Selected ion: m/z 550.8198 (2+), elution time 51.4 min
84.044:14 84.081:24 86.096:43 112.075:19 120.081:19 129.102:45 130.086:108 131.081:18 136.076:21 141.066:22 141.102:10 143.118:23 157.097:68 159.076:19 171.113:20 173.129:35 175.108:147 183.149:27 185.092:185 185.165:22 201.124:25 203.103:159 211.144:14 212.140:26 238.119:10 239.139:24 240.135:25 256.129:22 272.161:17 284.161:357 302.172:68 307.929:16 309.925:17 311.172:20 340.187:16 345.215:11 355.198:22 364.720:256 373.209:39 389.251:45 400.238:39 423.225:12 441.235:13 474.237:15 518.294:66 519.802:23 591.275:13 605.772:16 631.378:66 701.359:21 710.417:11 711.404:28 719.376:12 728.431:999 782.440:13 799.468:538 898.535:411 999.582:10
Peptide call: TTVAPLETIR
Reliability: near certain, 99%
Modifications: none; Calculated mass: 1099.6237 Da; Intensity explained: 85%; Bond coverage: 7 of 9; From protein: Adenine nucleotide transporter bt1 (KIW84_051024, A0A9D4WKY1); Protein positions: 129-138; Neutral mass: 1099.625 Da; Stretches of unproven order: T8-R10
Peak assignments: 84.04: imm E-18 | 86.10: imm L/I | 143.12: int. VA-28 | 171.11: int. VA | 173.13: int. TV-28 | 175.11: a2 | 183.15: int. PL-28 | 185.09: b2-18 | 201.12: int. TV | 203.10: b2 | 211.14: int. PL | 272.16: int. TVA | 284.16: b3-18 | 302.17: b3 | 340.19: int. PLE | 345.22: a4 | 355.20: b4-18 | 364.72: y6^2 | 373.21: b4 | 389.25: y3 | 400.24: y7^2 | 441.24: int. PLET | 518.29: y4 | 631.38: y5 | 710.42: y6-18 | 711.40: y6-17 | 728.43: y6 | 782.44: y7-17 | 799.47: y7 | 898.54: y8 | 999.58: y9

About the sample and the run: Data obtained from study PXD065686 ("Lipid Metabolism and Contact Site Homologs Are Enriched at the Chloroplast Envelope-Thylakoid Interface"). The biological source of the sample is Lathyrus oleraceus. The study asks how lipids move from the chloroplast envelope to the thylakoid membrane, testing for direct membrane contacts. Pea chloroplast membranes were split into inner envelope and thylakoid fractions and then separated on continuous sucrose gradients. Serial gradient fractions were profiled by proteomics to find proteins enriched in an intermediate-density membrane population. Sample details: material: chloroplast membrane fraction; extract: sucrose gradient membrane fraction, in-gel tryptic digest. The peptides result from digestion with trypsin. Measured on Orbitrap Eclipse.